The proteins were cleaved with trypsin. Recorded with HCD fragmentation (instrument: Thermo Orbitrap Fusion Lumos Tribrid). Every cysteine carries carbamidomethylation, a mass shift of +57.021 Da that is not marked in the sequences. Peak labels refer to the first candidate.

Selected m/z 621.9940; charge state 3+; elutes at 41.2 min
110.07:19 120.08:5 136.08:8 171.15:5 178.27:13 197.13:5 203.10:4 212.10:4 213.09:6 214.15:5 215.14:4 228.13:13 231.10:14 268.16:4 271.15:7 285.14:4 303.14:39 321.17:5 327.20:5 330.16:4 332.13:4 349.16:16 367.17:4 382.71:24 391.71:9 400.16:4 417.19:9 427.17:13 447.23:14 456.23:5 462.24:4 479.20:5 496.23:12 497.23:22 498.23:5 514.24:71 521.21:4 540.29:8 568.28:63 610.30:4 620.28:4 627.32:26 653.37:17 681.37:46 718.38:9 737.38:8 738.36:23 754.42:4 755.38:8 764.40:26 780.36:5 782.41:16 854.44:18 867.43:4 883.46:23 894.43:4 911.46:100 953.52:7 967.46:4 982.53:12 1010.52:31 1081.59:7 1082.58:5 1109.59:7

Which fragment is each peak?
[(911.46, "b8"), (514.24, "y4"), (568.28, "b5"), (681.37, "b6"), (303.14, "y2"), (1010.52, "b9"), (627.32, "y5"), (764.40, "b7-H2O"), (382.71, "b7-H2O(2+)"), (883.46, "a8"), (110.07, "Imm-H"), (854.44, "y7"), (653.37, "a6"), (349.16, "internal PNH"), (782.41, "b7"), (231.10, "internal TE"), (447.23, "b8-H2O(2+)"), (228.13, "internal VQ"), (982.53, "a9"), (496.23, "y4-H2O"), (391.71, "b7(2+)"), (417.19, "y3"), (755.38, "y6"), (540.29, "a5"), (1109.59, "b10"), (271.15, "b2"), (953.52, "y8"), (1081.59, "a10"), (213.09, "internal TE-H2O"), (197.13, "internal IT-H2O"), (120.08, "Imm-F"), (456.23, "b8(2+)"), (285.14, "y2-H2O"), (215.14, "internal IT"), (203.10, "internal TE-CO"), (212.10, "internal NP"), (610.30, "y5-NH3"), (894.43, "b8-NH3"), (754.42, "a7"), (400.16, "y3-NH3"), (330.16, "internal TEV"), (462.24, "internal LPNH")]

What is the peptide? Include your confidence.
{"RNPEAITEVVQLPNHF": "99%"}

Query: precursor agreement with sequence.
m/z (calc) = 621.9952; error = -2.0 ppm.

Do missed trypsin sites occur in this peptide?
Missed after R1; count 1.

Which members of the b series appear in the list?
b2, b5, b6, b7, b8, b9 and b10.

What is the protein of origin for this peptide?
Stanniocalcin-1 (STC1, P52823), residues 140 to 155.